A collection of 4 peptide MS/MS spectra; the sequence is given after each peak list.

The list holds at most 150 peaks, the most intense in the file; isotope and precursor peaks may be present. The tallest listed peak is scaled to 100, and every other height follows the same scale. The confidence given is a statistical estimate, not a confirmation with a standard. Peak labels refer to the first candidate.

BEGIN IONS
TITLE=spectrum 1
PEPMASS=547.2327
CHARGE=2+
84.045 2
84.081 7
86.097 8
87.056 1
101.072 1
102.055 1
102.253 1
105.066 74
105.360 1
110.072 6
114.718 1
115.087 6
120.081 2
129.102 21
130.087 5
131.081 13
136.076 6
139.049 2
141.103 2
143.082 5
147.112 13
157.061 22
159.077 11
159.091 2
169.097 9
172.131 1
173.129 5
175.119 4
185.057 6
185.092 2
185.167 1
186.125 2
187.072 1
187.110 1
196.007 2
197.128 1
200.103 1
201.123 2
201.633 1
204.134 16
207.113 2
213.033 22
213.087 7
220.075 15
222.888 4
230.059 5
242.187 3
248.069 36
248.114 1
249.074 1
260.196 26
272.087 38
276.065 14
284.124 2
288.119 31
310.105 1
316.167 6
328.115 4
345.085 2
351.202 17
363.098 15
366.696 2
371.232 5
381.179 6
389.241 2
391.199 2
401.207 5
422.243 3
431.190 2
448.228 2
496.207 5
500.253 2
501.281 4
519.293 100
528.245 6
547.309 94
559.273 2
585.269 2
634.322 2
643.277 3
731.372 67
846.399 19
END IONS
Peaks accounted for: y(1) +K 147.112 | y(2) +G 204.134 | y(3) +F 351.202 | y(4) +A 422.243 | y(5) +P 519.293 | y(6) +D 634.322 | y(7) +P 731.372 | y(8) +D 846.399 | b(2) +SC(cam) 248.069 | b(3) +D 363.098 | y(1)-H2O 129.102 | y(1)-NH3 130.087 | y(2)-H2O 186.125 | y(2)-NH3 187.110 | b(2)-H2O 230.059 | b(3)-H2O 345.085 | a(2) 220.075 | int(PA-CO) 141.103 | int(PA) 169.097 | int(DP-CO) 185.092 | int(DP) 213.087 | int(C(cam)D) 276.065 | int(DPA) 284.124 | int(PAF) 316.167 | int(DPD) 328.115 | int(PDPA) 381.179 | int(DPAF) 431.190 | int(PDPAF) 528.245 | int(PDPAFG) 585.269 | imm K-NH3 84.081 | imm F 120.081 | b(2) iso1 249.074
Proposed peptide: SC(cam)DPDPAFGK - 99%
Explained intensity: 48%
Bond coverage: 8 of 9

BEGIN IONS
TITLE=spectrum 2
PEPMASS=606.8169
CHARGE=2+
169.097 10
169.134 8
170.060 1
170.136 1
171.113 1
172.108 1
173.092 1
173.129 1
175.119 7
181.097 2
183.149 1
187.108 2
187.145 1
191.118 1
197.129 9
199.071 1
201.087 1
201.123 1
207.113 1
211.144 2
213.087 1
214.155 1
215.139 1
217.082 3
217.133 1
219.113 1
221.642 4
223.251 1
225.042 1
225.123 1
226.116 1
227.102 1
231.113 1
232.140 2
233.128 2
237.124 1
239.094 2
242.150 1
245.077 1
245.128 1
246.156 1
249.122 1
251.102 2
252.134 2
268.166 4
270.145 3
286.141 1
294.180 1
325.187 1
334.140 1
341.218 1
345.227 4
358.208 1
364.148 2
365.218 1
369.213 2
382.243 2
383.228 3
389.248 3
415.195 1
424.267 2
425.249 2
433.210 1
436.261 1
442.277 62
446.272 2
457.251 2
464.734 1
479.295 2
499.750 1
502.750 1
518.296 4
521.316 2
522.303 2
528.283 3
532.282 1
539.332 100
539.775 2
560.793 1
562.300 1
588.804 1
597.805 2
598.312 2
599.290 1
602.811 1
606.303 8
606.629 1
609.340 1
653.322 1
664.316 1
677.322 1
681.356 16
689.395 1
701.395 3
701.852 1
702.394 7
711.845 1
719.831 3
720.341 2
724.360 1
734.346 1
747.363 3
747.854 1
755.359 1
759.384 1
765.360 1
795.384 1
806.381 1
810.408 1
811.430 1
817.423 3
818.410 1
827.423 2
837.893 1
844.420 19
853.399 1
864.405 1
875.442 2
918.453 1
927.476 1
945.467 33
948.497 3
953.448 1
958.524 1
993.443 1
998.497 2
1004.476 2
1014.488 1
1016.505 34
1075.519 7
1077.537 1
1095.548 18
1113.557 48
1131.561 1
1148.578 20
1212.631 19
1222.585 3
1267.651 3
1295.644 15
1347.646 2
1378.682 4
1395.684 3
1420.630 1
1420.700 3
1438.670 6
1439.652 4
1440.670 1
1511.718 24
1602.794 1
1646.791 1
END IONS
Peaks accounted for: y(1) +R 175.119 | y(3) +TL 389.248 | y(4) +E 518.296 | y(5) +Y 681.356 | y(6) +Y 844.420 | y(7) +T 945.467 | y(8) +A 1016.505 | y(9) +P 1113.557 | b(2) +VP 197.129 | b(3) +A 268.166 | b(4) +T 369.213 | b(5) +Y 532.282 | y(8)-H2O 998.497 | y(8)-H2O(2+) 499.750 | y(9)-H2O 1095.548 | a(2) 169.134 | a(4) 341.218 | precursor 1212.631 | int(PAT-H2O) 252.134 | int(PAT) 270.145 | int(PATY) 433.210 | a(2) iso1 170.136
Proposed peptide: VPATYYETLR - 99%
Explained intensity: 36%
Bond coverage: 8 of 9

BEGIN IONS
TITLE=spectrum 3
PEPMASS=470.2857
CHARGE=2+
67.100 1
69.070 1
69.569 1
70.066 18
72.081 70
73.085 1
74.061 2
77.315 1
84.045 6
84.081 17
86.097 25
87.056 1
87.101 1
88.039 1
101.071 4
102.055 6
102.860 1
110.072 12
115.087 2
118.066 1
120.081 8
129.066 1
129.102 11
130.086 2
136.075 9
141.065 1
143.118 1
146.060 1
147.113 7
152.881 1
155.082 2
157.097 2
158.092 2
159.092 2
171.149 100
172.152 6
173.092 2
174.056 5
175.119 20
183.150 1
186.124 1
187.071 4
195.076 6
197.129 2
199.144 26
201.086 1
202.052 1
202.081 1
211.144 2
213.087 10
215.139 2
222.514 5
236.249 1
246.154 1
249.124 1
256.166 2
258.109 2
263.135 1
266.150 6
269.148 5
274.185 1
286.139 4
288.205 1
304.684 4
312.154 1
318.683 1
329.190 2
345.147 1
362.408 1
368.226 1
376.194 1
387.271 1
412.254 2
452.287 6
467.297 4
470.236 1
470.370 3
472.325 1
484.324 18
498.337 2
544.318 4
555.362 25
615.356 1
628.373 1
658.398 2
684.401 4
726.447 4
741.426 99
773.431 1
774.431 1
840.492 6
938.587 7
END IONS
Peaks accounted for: y(1) +R 175.119 | y(2) +V 274.185 | y(3) +L 387.271 | y(4) +P 484.324 | y(5) +A 555.362 | y(6) +E 684.401 | y(7) +G 741.426 | y(8) +V 840.492 | b(2) +VV 199.144 | b(3) +G 256.166 | y(1)-NH3 158.092 | y(4)-NH3 467.297 | a(2) 171.149 | int(VG-CO) 129.102 | int(VG) 157.097 | int(EA-CO) 173.092 | int(PL-CO) 183.150 | int(GE) 187.071 | int(EA) 201.086 | int(PL) 211.144 | int(GEA) 258.109 | int(VGE) 286.139 | imm P 70.066 | imm V 72.081 | imm E-H2O 84.045 | imm L/I 86.097 | imm E 102.055 | imm V iso1 73.085 | imm L/I iso1 87.101 | a(2) iso1 172.152
Proposed peptide: VVGEAPLVR - 99%
Explained intensity: 72%
Bond coverage: 8 of 8

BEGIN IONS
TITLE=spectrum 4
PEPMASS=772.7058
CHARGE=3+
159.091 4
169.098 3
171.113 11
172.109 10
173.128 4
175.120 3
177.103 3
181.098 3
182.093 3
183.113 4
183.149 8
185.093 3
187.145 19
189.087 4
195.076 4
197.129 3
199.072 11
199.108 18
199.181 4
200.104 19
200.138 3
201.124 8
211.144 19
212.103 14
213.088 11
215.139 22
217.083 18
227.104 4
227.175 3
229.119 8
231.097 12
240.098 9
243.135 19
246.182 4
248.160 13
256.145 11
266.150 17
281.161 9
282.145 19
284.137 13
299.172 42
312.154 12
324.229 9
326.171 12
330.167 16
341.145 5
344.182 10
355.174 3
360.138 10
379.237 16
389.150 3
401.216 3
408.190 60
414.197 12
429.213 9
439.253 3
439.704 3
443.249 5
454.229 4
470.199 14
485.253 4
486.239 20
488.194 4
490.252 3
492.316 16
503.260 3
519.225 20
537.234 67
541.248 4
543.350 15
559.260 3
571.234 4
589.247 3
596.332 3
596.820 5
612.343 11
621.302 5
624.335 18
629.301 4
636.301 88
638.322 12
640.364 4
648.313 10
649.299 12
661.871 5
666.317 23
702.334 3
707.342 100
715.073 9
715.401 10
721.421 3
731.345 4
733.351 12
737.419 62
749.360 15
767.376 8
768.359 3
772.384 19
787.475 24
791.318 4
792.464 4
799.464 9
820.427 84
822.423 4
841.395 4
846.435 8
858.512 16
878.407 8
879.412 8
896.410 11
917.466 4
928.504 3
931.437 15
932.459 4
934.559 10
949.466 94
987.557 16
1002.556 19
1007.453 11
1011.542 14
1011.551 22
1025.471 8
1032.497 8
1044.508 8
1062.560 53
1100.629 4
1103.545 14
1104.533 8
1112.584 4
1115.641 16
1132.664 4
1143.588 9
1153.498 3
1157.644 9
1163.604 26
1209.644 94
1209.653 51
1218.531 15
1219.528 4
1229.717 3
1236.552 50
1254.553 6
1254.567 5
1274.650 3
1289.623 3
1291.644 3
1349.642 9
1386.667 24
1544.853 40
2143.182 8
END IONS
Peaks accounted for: y(2) +TK 248.160 | y(3) +C(cam) 408.190 | y(4) +E 537.234 | y(5) +V 636.301 | y(6) +A 707.342 | y(7) +L 820.427 | y(8) +E 949.466 | y(9) +L 1062.560 | y(10) +T 1163.604 | y(11) +Q 1291.644 | b(2) +QA 200.104 | b(3) +V 299.172 | b(5) +FG 503.260 | b(6) +Y 666.317 | b(7) +T 767.376 | b(8) +E 896.410 | b(9) +E 1025.471 | b(10) +Q 1153.498 | b(11) +T 1254.567 | y(4)-H2O 519.225 | y(11)-NH3 1274.650 | y(12)-NH3(2+) 702.334 | b(2)-H2O 182.093 | b(3)-H2O 281.161 | b(3)-NH3 282.145 | b(4)-NH3 429.213 | b(5)-H2O 485.253 | b(5)-NH3 486.239 | b(6)-H2O 648.313 | b(6)-NH3 649.299 | b(7)-H2O 749.360 | b(8)-H2O 878.407 | b(9)-H2O 1007.453 | b(11)-H2O 1236.552 | b(12)-H2O 1349.642 | a(2) 172.109 | int(AV) 171.113 | int(TL-CO) 187.145 | int(TL-H2O) 197.129 | int(VE-CO) 201.124 | int(TE-H2O) 213.088 | int(TL) 215.139 | int(VE) 229.119 | int(TE) 231.097 | int(LE) 243.135 | int(TLE-H2O) 326.171 | int(TLE) 344.182 | int(TEE) 360.138 | int(VEC(cam)) 389.150 | b(8)-H2O iso1 879.412
Proposed peptide: QAVFGYTEEQTLELAVEC(cam)TK - 99%
Explained intensity: 51%
Bond coverage: 16 of 19

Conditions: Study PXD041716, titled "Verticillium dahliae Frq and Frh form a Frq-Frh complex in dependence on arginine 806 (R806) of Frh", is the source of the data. The analysed material came from Verticillium dahliae JR2. The study tests whether the clock proteins Frq and Frh of the plant pathogenic fungus Verticillium dahliae form a complex, and whether this depends on arginine 806 of Frh. GFP pull-downs from strains expressing Frh-GFP or Frh(R806H)-GFP were compared with a wild-type control carrying free GFP, in three biological replicates. The peptides come from proteins digested with trypsin. The data come from Q Exactive HF. Peaks come from MaxQuant's processed lists, in which most multiply charged fragments are given as 1+.